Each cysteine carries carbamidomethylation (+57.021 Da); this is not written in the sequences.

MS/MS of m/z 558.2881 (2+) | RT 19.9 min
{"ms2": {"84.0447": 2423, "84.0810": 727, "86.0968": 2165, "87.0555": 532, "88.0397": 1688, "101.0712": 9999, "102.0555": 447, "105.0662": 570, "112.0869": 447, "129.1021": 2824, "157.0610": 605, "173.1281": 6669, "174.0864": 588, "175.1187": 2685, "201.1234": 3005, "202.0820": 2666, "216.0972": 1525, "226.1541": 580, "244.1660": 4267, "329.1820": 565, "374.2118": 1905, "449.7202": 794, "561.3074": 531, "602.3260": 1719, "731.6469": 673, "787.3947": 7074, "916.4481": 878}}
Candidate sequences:
1) SIQPEEKER [very strong, 98%]
PTMs: none; Formula: C46H78N14O18; Monoisotopic mass: 1114.5619 Da; Mass error: -0.2 ppm; Intensity explained: 63%; Backbone bonds with an ion: 3 of 8; Protein: L-aminoadipate-semialdehyde dehydrogenase-phosphopantetheinyl transferase (AASDHPPT, Q9NRN7); Species: Homo sapiens; Residues the ladder does not order: S1-I2, P4-E8
Annotated peaks: Imm-E-H2O (84.04); Imm-K-NH3 (84.08); Imm-L/I (86.10); Imm-Q (101.07); Imm-E (102.06); Imm-R-NH3 (112.09); a2 (173.13); y1 (175.12); b2 (201.12); b3 (329.18); y7-NH3++ (449.72); y6 (787.39)

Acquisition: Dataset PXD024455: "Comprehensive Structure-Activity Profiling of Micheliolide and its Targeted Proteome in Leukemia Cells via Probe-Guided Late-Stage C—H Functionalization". The sample analysed here came from Homo sapiens. Experimental condition: strain: M9-ENL1; material: cell lysate; extract: neutravidin pull-down with biotinylated micheliolide probe. Digestion enzyme: trypsin. Setup: Q Exactive Plus, HCD.